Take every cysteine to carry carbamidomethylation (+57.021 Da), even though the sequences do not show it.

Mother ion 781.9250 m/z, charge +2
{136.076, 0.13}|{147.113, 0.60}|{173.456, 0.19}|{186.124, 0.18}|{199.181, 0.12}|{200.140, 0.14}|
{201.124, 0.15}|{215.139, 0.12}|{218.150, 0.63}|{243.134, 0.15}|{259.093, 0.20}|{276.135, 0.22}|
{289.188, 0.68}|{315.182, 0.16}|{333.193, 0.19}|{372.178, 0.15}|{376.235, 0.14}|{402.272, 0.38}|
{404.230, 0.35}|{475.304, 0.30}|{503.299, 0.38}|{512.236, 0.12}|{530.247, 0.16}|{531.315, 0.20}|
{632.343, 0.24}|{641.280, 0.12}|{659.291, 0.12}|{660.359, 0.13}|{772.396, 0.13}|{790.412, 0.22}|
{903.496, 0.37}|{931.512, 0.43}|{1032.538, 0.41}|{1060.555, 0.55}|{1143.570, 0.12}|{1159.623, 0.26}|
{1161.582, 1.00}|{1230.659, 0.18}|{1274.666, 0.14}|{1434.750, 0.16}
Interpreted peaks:
147.113,y1 +K
218.150,y2 +A
289.188,y3 +A
402.272,y4 +I
531.315,y5 +E
660.359,y6 +E
931.512,y9 +GTL
1060.555,y10 +E
1159.623,y11 +V
1230.659,y12 +A
1434.750,y14 +GF
186.124,b2 +KG
333.193,b3 +F
404.230,b4 +A
503.299,b5 +V
632.343,b6 +E
790.412,b8 +GT
903.496,b9 +L
1032.538,b10 +E
1161.582,b11 +E
1274.666,b12 +I
200.140,y2-H2O
201.124,y2-NH3
315.182,b3-H2O
772.396,b8-H2O
1143.570,b11-H2O
376.235,a4
475.304,a5
215.139,internal TL
243.134,internal LE
259.093,internal EE
276.135,internal GFA
372.178,internal LEE
Candidates:
1. KGFAVEGTLEEIAAK [99%]
Modifications: none
Elemental formula: C70H115N17O23
Theoretical neutral mass: 1561.8352 Da
Explained intensity: 91%
Taxon: Fusobacterium nucleatum
Precursor neutral mass: 1561.835 Da
Order taken from the database: G7-T8

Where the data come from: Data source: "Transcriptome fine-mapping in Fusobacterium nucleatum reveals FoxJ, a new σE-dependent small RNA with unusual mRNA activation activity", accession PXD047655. The sample was prepared from Fusobacterium nucleatum subsp. nucleatum ATCC 23726. The sample: strain: ATCC 23726; material: cells; genome: NZ_CP028109.1. Digestion protease: trypsin. The peptide ions were fragmented by HCD; the mass spectrometer was Orbitrap Fusion.